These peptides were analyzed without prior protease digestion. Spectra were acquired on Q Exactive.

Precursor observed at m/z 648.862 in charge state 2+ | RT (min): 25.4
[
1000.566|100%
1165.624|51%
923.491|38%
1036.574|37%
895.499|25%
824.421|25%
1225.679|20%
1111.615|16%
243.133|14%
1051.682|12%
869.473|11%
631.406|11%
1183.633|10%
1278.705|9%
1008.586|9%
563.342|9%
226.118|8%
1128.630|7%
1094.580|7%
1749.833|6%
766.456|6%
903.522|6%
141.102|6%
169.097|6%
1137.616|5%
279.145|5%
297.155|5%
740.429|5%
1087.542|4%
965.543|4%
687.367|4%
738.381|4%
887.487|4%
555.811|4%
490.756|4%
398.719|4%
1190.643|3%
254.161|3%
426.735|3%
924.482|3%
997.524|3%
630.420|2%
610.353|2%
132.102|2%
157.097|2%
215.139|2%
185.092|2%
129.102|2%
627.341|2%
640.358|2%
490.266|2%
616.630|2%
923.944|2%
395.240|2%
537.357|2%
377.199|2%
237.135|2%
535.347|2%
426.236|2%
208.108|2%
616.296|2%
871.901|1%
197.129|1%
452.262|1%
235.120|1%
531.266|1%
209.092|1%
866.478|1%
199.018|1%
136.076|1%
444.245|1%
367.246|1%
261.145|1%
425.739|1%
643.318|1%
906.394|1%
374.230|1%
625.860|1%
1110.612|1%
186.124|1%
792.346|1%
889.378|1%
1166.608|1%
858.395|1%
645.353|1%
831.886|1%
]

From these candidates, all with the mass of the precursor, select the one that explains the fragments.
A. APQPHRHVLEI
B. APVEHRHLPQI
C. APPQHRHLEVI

A. Matched b and y fragment ions: 18 for A, 5 for B and 12 for C.

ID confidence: 99%
Fragment assignments: 132.102 is y1; 261.145 is y2; 374.230 is y3; 610.353 is y5; 766.456 is y6; 903.522 is y7; 452.262 is y7++; 1000.566 is y8; 1128.630 is y9; 1225.679 is y10; 169.097 is b2; 297.155 is b3; 531.266 is b5; 687.367 is b6; 824.421 is b7; 923.491 is b8; 1036.574 is b9; 1165.624 is b10; 243.133 is y2-H2O; 1110.612 is y9-H2O; 1111.615 is y9-NH3; 555.811 is y9-H2O++; 279.145 is b3-H2O; 141.102 is a2; 895.499 is a8; 1008.586 is a9; 640.358 is precursor-NH3++; 226.118 is int PQ; 235.120 is int PH; 237.135 is int HV; 740.429 is int PHRHVL